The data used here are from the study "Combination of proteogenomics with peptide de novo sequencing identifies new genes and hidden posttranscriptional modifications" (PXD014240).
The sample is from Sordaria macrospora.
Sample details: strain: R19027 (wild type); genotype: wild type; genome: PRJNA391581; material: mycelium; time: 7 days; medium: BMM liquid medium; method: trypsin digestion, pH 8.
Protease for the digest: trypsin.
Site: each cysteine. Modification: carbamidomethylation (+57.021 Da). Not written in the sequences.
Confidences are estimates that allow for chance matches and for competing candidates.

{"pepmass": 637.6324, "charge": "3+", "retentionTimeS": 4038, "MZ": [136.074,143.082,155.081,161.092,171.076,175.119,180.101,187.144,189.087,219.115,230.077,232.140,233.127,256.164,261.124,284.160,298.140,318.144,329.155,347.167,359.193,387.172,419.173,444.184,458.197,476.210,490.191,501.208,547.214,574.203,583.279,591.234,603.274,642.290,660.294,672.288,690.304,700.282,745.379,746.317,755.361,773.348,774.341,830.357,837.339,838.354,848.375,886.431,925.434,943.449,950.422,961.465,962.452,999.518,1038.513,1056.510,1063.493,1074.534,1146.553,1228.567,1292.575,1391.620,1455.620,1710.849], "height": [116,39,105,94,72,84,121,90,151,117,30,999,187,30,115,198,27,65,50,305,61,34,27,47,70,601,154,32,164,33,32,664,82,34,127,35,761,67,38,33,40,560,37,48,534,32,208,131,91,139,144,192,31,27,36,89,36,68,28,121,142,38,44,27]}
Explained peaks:
175.12: y1
232.14: y2
347.17: y3
476.21: y4
591.23: y5
690.30: y6
837.34: y7
419.17: y7++
950.42: y8
1063.49: y9
1292.58: y12
189.09: b2
359.19: b4
848.38: b9
961.47: b10
1074.53: b11
329.16: y3-H2O
458.20: y4-H2O
574.20: y5-NH3
672.29: y6-H2O
387.17: y7-CH4SO++
171.08: b2-H2O
284.16: b3-H2O
830.36: b9-H2O
943.45: b10-H2O
161.09: a2
155.08: int. GP
230.08: int. GGD
233.13: int. PY-CO
261.12: int. PY
318.14: int. GPY
490.19: int. PYGGD
603.27: int. PYGGDL
136.07: immonium Y
Peptide candidates:
1. STLGPYGGDLLM(ox)VDEN(deam)GR 0.99
Mods: oxidation on M12 and deamidation on N16 | Calculated monoisotopic mass: 1909.8728 Da | Precursor mass error: +1.4 ppm | Share of listed intensity explained: 74% | Bond coverage: 12 of 17 | Species: Sordaria macrospora | Measured neutral mass: 1909.875 Da | Residues the ladder does not order: S1-T2, L3-G4, P5-Y6, G7-D9